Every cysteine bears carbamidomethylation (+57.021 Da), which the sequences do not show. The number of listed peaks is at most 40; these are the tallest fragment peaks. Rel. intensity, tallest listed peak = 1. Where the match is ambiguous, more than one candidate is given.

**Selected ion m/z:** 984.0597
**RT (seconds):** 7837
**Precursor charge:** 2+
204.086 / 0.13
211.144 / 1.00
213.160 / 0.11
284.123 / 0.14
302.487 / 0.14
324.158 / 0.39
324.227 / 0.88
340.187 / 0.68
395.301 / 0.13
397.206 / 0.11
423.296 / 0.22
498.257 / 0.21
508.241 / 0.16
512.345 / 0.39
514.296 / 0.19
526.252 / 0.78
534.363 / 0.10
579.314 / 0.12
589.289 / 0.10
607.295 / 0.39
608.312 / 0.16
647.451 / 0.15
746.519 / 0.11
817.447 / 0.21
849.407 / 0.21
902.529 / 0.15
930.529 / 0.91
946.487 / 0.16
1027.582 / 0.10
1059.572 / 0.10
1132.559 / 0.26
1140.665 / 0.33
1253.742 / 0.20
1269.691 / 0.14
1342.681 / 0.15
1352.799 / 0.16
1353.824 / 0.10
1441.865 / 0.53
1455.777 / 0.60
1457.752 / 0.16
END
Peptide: GEPLEPPEPSVPLLPLLVA
Est. probability: 90%
Close rivals: n/a
Modified residues: none | Formula: C93H151N19O27 | Calculated mass: 1966.1027 Da | Mass error: +1.1 ppm | Protein: Neurogenic locus notch homolog protein 3 (NOTCH3, Q9UM47) | Position in protein: 1631-1649 | Taxon: Homo sapiens | Measured neutral mass: 1966.105 Da | Order not fixed by the main ion series: G1-P3, P6-E8, P9-V11, P12-L13, P15-A19
Matched peaks: 284.123 = b3; 324.158 = internal EPP; 324.227 = internal PLL; 340.187 = internal EPL; 397.206 = b4; 423.296 = internal VPLL; 498.257 = a5; 508.241 = b5-H2O; 512.345 = y5; 526.252 = b5; 534.363 = internal PLLPL; 647.451 = internal PLLPLL; 849.407 = b8; 1132.559 = b11; 1342.681 = b13; 1441.865 = y14; 1455.777 = b14

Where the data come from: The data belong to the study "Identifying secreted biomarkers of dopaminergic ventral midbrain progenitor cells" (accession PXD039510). Species sampled: Homo sapiens. Recorded for this sample: method: label-free LC-MS/MS, Q Exactive HF-X. Digest: trypsin. How were the ions fragmented? By HCD.